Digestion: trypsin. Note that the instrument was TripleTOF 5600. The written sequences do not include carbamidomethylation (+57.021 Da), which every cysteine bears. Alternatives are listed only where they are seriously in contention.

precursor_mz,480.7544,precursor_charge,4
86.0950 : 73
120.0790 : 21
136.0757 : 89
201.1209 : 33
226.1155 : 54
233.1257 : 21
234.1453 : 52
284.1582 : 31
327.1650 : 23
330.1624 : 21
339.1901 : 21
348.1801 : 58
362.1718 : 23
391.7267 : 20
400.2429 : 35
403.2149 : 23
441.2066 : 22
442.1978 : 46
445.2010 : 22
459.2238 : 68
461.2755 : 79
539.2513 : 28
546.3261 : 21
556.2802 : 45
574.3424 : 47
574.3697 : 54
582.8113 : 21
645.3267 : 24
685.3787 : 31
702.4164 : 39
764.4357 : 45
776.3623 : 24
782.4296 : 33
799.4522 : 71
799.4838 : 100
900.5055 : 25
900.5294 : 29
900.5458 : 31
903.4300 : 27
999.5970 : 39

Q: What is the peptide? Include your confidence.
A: LSGSNPYTTVTPQIINSK
Probability: 99%
Could also be: none found

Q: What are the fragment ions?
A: 136.0757 immonium Y | 461.2755 y4 | 86.0950 immonium L/I | 799.4522 y7 | 459.2238 b5 | 574.3697 y5 | 234.1453 y2 | 442.1978 b5-NH3 | 556.2802 b6 | 702.4164 y6 | 999.5970 y9 | 400.2429 y7++ | 201.1209 b2 | 782.4296 y7-NH3 | 685.3787 y6-NH3 | 539.2513 b6-NH3 | 903.4300 b9-H2O | 900.5055 y8 | 362.1718 int PYT | 327.1650 b4-H2O | 441.2066 b5-H2O | 391.7267 y7-NH3++

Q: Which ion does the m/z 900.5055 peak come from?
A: Identity of m/z 900.5055: y8 - the last 8 residues (TPQIINSK), charge 1+.